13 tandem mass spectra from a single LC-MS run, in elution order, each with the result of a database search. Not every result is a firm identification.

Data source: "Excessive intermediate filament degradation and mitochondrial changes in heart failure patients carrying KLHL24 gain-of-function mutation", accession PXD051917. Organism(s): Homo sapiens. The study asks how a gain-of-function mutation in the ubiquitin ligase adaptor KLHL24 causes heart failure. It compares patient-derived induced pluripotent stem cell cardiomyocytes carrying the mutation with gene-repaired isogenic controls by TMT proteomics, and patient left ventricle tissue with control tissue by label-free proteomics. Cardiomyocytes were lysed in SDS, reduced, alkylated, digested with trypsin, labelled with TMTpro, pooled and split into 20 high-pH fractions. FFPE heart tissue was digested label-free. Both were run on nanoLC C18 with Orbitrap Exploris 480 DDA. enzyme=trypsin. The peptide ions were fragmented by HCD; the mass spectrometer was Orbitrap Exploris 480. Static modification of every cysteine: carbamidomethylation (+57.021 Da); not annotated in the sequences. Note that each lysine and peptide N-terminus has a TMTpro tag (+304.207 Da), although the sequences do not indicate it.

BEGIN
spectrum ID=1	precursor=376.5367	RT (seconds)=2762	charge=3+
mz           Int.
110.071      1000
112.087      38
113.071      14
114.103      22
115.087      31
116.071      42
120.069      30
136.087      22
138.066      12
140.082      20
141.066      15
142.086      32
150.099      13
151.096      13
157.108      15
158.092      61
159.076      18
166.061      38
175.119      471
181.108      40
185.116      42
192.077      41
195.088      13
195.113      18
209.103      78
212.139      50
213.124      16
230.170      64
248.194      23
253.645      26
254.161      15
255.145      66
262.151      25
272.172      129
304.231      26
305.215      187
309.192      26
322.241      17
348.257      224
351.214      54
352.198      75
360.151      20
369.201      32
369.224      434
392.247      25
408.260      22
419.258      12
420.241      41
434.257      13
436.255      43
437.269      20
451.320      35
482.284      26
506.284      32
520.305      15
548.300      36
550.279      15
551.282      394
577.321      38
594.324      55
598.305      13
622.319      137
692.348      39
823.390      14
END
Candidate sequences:
1. MDAHPPR, 99%
Bond coverage: 6 of 6
Assigned peaks:
110.07 H immonium
175.12 y1
369.22 y3
551.28 b2
305.22 whole tag
622.32 b3
272.17 y2
209.10 internal AH
352.20 y3-NH3
255.15 y2-NH3
158.09 y1-NH3
594.32 a3
351.21 y3-H2O
436.26 b1
185.12 y3++
181.11 internal AH-CO
692.35 y6
112.09 R-NH3 immonium
577.32 y5
506.28 y4
253.65 y4++
408.26 a1
195.11 internal PP
157.11 y1-H2O
254.16 y2-H2O

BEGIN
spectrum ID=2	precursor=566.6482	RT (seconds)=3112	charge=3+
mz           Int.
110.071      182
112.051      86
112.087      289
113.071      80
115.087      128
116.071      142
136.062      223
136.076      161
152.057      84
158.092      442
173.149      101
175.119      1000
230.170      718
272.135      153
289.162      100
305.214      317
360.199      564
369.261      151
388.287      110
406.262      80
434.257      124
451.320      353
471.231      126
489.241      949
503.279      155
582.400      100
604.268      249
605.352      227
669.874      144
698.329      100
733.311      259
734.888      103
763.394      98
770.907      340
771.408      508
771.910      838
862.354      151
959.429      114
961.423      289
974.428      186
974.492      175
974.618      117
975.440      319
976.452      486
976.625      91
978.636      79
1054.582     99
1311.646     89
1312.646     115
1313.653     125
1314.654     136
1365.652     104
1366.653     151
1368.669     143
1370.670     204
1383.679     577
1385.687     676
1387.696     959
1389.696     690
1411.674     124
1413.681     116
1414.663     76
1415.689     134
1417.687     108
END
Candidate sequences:
1. KVEEDEAGGR, 99%
Bond coverage: 8 of 9
Assigned peaks:
175.12 y1
489.24 y5
360.20 y4
158.09 y1-NH3
305.21 whole tag
112.09 R-NH3 immonium
961.42 y9
733.31 y7
604.27 y6
605.35 b5++
272.14 y3-NH3
862.35 y8
369.26 b1++
669.87 b6++
471.23 y5-H2O
289.16 y3

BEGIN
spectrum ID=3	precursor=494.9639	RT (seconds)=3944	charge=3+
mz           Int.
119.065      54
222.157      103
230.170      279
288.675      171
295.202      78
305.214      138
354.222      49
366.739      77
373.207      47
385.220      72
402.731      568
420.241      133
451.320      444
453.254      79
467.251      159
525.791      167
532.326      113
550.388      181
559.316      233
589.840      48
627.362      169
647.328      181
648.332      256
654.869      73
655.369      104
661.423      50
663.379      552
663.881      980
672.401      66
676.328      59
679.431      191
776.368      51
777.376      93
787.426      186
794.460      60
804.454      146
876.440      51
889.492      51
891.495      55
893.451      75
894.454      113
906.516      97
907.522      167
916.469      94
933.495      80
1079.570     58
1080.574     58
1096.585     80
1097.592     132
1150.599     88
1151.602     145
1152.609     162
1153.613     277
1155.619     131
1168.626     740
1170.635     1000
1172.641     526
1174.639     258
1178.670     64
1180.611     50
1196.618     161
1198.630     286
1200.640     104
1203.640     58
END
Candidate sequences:
1. DRLDEVK, 99%
Bond coverage: 6 of 6
Assigned peaks:
402.73 b4++
451.32 y1
559.32 b2-NH3
679.43 y3
787.43 b4-NH3
550.39 y2
288.68 b2++
467.25 b5++
804.45 b4
305.21 whole tag
420.24 b1
532.33 y6++
916.47 b5-NH3
933.50 b5
385.22 internal RLD
672.40 b3-NH3
794.46 y4
661.42 y3-H2O

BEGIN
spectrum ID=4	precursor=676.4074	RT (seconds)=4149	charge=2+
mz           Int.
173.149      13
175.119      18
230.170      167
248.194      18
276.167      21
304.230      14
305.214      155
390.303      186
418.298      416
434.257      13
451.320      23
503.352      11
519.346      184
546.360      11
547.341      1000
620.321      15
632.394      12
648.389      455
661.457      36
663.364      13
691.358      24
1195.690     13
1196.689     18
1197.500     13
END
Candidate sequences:
1. EEGAPLK, 90%
Bond coverage: 4 of 6
Assigned peaks:
305.21 whole tag
661.46 y3
691.36 b4
451.32 y1
620.32 b3
663.36 a4
434.26 b1

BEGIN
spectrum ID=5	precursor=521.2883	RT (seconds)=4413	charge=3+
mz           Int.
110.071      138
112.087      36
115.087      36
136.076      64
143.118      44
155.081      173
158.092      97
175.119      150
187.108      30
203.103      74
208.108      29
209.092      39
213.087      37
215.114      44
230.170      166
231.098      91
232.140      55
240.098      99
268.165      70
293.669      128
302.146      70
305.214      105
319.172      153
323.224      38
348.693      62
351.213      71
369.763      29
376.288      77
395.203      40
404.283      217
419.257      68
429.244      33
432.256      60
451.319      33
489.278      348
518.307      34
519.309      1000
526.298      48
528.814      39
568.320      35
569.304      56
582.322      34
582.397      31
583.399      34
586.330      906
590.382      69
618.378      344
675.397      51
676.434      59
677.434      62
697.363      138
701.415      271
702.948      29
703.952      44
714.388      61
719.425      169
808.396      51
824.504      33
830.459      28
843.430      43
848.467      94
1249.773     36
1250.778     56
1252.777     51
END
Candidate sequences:
1. VDVTEQPGLSGR, 99%
Bond coverage: 11 of 11
Assigned peaks:
519.31 b2
586.33 y6
489.28 y5
618.38 b3
701.42 b4-H2O
404.28 b1
155.08 internal PG
719.43 b4
319.17 y3
175.12 y1
697.36 y7-NH3
293.67 y6++
305.21 whole tag
158.09 y1-NH3
848.47 b5
231.10 internal TE
376.29 a1
203.10 internal TE-CO
268.17 internal PGL
302.15 y3-NH3
590.38 a3
348.69 y7-H2O++
714.39 y7
432.26 y4
569.30 y6-NH3
232.14 y2
215.11 y2-NH3
843.43 y8
213.09 internal TE-H2O
112.09 R-NH3 immonium
568.32 y6-H2O
830.46 b5-H2O

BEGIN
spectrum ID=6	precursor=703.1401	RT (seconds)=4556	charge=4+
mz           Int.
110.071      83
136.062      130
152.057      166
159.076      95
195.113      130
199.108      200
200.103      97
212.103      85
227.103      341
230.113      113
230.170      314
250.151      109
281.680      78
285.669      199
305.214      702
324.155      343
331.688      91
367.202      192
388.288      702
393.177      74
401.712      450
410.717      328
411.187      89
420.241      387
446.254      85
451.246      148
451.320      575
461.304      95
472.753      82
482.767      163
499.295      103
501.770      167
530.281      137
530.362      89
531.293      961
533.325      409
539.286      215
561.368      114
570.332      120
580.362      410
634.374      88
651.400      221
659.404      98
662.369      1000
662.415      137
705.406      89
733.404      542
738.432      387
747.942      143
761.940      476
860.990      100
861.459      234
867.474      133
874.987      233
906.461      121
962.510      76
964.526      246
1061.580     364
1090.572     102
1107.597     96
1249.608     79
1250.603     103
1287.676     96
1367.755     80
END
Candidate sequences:
1. DIEAQTQKPEPPESAEK, 99%
Bond coverage: 15 of 16
Assigned peaks:
662.37 b3
531.29 y7++
305.21 whole tag
451.32 y1
733.40 b4
761.94 b8++
580.36 y2
533.33 b2
420.24 b1
738.43 y4
1061.58 y7
324.16 internal PEP
227.10 internal PE
964.53 y6
861.46 b5
874.99 b10++
651.40 y3
199.11 internal PE-CO
482.77 y6++
662.42 internal TQK
867.47 y5
195.11 internal PP
561.37 internal QK
230.11 internal QT
1090.57 b7
659.40 internal KPE
200.10 internal AQ
1287.68 y9
159.08 internal SA
705.41 a4
411.19 internal PPES
530.36 internal KP
634.37 a3
212.10 internal QT-H2O
281.68 y2-H2O++
962.51 b6

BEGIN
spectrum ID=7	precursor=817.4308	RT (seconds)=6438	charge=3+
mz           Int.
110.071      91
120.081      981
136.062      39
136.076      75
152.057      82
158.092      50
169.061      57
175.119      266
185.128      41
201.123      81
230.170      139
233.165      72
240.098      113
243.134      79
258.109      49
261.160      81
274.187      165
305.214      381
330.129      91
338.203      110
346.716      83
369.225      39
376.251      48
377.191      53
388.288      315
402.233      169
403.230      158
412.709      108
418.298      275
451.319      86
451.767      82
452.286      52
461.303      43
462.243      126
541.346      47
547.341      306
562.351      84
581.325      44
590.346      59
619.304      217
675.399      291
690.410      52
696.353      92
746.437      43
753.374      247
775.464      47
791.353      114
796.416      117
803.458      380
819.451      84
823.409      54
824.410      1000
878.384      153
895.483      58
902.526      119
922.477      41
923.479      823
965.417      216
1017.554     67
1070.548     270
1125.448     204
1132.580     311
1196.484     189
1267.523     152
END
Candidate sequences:
1. AVDADTEAESVTFTIVQPPR, 45%
2. another sequence or form, 55%
Assigned peaks:
120.08 F immonium
305.21 whole tag
175.12 y1
562.35 a3
590.35 b3
158.09 y1-NH3
376.25 b1
369.23 y3
Another precursor seems to contribute: FEDGAVFLAACSSGDTDEVR/3 at m/z 817.39, with y2 274.19, y3 403.23, b2 581.33, y5 619.30, b3 696.35, b4 753.37, y7 791.35, b5 824.41, y8 878.38, b6 923.48, y9 965.42, b7 1070.55, y10 1125.45, y11 1196.48, y12 1267.52

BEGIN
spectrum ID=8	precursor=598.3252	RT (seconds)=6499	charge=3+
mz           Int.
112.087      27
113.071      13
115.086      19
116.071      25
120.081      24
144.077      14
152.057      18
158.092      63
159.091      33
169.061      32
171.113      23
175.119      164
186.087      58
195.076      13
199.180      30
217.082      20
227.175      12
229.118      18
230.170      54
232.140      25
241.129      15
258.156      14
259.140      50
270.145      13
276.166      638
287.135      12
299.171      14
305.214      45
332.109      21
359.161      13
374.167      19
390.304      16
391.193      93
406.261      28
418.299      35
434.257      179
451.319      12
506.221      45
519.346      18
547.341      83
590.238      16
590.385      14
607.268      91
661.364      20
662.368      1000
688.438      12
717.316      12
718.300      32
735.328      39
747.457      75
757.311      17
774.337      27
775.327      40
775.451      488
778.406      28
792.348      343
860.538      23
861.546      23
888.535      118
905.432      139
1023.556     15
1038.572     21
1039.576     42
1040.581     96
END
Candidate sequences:
1. EIDLLLGQTDDTR, 99%
Bond coverage: 12 of 12
Assigned peaks:
662.37 b3
276.17 y2
775.45 b4
792.35 y7
434.26 b1
175.12 y1
905.43 y8
888.54 b5
391.19 y3
607.27 y5
547.34 b2
747.46 a4
158.09 y1-NH3
186.09 internal GQ
259.14 y2-NH3
506.22 y4
305.21 whole tag
775.33 y7-NH3
735.33 y6
718.30 y6-NH3
199.18 internal LL-CO
406.26 a1
774.34 y7-H2O
112.09 R-NH3 immonium
861.55 a5 iso1
860.54 a5
171.11 internal LG
332.11 internal TDD
217.08 internal TD
374.17 y3-NH3
519.35 a2
229.12 internal ID
590.24 y5-NH3
299.17 internal LGQ
258.16 y2-H2O
359.16 y6-H2O++
227.18 internal LL
717.32 y6-H2O
287.14 internal GQT

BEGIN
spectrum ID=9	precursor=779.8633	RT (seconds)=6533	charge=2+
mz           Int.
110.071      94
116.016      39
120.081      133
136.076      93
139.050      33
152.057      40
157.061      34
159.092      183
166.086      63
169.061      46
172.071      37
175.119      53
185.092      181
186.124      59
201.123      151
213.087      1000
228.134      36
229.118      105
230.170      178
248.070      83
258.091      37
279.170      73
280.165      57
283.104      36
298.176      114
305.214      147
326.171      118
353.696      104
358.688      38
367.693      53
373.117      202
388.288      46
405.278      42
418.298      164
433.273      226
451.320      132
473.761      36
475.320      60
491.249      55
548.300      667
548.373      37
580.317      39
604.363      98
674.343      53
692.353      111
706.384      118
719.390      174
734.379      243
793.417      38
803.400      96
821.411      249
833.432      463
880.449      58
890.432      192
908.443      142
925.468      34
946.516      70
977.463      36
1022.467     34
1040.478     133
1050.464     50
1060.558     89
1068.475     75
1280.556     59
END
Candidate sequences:
1. QDWSSCPDIF, 99%
Bond coverage: 8 of 9
Assigned peaks:
548.30 b2
821.41 b4
734.38 b3
433.27 b1
373.12 internal CPD
890.43 b5-H2O
159.09 W immonium
305.21 whole tag
908.44 b5
120.08 F immonium
1040.48 a6
326.17 internal PDI
706.38 a3
803.40 b4-H2O
1068.48 b6
279.17 y2
166.09 y1
1280.56 b8
880.45 a5
491.25 y4
1050.46 b6-H2O
405.28 a1
793.42 a4

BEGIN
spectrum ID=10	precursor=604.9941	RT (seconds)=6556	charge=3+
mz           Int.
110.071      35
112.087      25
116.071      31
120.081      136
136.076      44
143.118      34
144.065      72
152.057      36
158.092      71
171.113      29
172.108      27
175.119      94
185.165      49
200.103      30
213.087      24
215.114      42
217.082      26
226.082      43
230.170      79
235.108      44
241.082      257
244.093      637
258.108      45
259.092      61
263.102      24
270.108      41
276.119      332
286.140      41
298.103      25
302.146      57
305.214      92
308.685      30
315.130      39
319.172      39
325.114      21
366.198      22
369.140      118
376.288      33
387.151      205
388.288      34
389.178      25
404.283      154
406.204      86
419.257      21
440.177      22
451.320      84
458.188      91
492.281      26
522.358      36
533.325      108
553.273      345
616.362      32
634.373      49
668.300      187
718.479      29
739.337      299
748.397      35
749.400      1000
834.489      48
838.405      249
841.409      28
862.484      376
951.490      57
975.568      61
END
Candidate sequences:
1. VETDIIVADFSSGR, 99%
Bond coverage: 12 of 13
Assigned peaks:
749.40 b4
862.48 b5
553.27 y5
739.34 y7
838.41 y8
668.30 y6
404.28 b1
120.08 F immonium
533.33 b2
175.12 y1
305.21 whole tag
406.20 y4
158.09 y1-NH3
975.57 b6
951.49 y9
302.15 y3-NH3
634.37 b3
834.49 a5
235.11 internal FS
215.11 y2-NH3
286.14 internal VAD
319.17 y3
143.12 internal VA-CO
376.29 a1
616.36 b3-H2O
171.11 internal VA
217.08 internal TD
112.09 R-NH3 immonium
389.18 y4-NH3
263.10 internal DF

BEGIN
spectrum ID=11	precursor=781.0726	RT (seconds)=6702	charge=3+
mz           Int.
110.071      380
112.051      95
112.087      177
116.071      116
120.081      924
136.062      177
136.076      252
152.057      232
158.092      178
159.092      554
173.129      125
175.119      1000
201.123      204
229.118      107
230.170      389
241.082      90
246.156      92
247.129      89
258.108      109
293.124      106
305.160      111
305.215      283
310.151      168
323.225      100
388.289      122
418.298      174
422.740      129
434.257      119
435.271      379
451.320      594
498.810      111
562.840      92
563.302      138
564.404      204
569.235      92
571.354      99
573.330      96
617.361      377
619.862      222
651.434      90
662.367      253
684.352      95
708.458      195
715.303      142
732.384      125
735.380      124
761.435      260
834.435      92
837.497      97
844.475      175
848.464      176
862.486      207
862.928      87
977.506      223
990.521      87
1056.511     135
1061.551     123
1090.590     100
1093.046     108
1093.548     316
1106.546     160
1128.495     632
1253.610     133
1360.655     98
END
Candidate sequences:
1. ERPVSEMFSLEDSIIER, 90%
Bond coverage: 6 of 16
Assigned peaks:
175.12 y1
120.08 F immonium
617.36 y5
305.22 whole tag
158.09 y1-NH3
112.09 R-NH3 immonium
732.38 y6
1061.55 y9
434.26 b1
573.33 b2-NH3
684.35 b9++
862.93 b12++

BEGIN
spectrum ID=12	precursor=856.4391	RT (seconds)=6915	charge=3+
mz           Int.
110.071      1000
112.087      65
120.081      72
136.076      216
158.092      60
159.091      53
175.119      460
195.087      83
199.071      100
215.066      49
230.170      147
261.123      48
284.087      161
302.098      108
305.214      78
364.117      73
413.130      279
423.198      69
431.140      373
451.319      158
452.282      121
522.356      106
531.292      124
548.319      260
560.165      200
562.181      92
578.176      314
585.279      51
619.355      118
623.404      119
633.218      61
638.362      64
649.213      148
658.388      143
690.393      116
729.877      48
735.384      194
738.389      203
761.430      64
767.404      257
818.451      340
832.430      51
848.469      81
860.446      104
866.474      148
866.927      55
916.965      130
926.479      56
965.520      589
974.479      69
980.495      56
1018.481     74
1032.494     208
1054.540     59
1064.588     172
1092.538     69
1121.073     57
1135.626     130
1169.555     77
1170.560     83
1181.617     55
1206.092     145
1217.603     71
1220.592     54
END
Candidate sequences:
1. SIDDLEDQLYQQLEQNRR, 90%
Bond coverage: 6 of 17
Assigned peaks:
175.12 y1
136.08 Y immonium
738.39 y11++
735.38 b4
916.97 y14++
848.47 b5
305.21 whole tag
1217.60 y9-NH3
974.48 y15++
1092.54 b7
112.09 R-NH3 immonium
158.09 y1-NH3
1054.54 y8-NH3
926.48 y7-NH3
1220.59 b8
729.88 y11-NH3++
Another precursor seems to contribute: FWEVISDEHGIDPTGTYHGDSDLQLER/4 at m/z 855.91, with b2 638.36, y5 658.39, b3 767.40, y7 860.45, b4 866.47, y9 1032.49, y10 1169.56, b7 1181.62

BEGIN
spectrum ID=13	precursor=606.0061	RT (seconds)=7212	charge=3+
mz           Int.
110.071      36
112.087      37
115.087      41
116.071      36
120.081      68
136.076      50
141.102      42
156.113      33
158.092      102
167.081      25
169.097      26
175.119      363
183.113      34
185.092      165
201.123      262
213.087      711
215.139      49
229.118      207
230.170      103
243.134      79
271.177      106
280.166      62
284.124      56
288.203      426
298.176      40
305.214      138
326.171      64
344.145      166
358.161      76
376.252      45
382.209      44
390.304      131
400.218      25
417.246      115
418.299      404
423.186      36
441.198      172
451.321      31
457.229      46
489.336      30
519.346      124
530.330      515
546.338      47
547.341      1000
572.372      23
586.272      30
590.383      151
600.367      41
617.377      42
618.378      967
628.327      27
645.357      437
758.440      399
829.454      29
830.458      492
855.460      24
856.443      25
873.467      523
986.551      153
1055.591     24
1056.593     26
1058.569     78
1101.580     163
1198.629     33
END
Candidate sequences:
1. LEAPDIDLDLELR, 99%
Bond coverage: 12 of 12
Assigned peaks:
547.34 b2
618.38 b3
213.09 internal PD
873.47 y7
530.33 y4
830.46 b5
645.36 y5
288.20 y2
418.30 b1
758.44 y6
175.12 y1
201.12 internal DI-CO
229.12 internal DI
441.20 internal PDID
344.15 internal DID
185.09 internal PD-CO
1101.58 y9
986.55 y8
590.38 a3
305.21 whole tag
390.30 a1
519.35 a2
417.25 y3
271.18 y2-NH3
158.09 y1-NH3
243.13 internal LE
1058.57 b7
358.16 internal DLE
326.17 internal PDI
284.12 internal APD
215.14 internal LE-CO
457.23 internal DIDL
141.10 internal AP-CO
600.37 b3-H2O
112.09 R-NH3 immonium
1198.63 y10
628.33 y5-NH3
169.10 internal AP
400.22 y3-NH3
856.44 y7-NH3
855.46 y7-H2O